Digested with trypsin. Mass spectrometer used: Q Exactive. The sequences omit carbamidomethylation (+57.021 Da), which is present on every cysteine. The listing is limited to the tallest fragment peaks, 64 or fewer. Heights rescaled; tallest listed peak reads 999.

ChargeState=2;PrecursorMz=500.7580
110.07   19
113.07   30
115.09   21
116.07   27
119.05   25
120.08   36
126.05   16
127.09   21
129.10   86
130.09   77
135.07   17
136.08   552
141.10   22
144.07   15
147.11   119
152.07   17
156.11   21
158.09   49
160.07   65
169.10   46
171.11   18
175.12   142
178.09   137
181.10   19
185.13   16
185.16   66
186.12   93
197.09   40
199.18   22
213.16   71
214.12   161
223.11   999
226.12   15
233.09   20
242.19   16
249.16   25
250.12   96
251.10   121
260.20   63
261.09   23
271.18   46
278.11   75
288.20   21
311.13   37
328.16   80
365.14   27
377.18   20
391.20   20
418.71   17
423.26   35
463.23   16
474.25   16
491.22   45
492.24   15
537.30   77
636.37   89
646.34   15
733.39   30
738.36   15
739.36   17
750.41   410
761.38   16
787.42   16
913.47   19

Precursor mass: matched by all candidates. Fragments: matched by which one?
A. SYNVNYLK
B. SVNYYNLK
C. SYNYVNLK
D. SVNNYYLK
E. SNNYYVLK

Answer A: SYNVNYLK. Matches (b and y ions) = 9 for A, 4 for B, 7 for C, 4 for D and 3 for E.

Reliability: high
Ion assignments:
147.11,y1+
260.20,y2+
423.26,y3+
537.30,y4+
636.37,y5+
750.41,y6+
913.47,y7+
251.10,b2+
365.14,b3+
129.10,y1-H2O+
130.09,y1-NH3+
242.19,y2-H2O+
733.39,y6-NH3+
233.09,b2-H2O+
223.11,a2+
492.24,p-NH3++
186.12,NV-CO internal
214.12,NV internal
250.12,YN-CO internal
278.11,YN internal
328.16,NVN internal
377.18,YNV internal
391.20,NYL internal
491.22,YNVN internal
136.08,immonium Y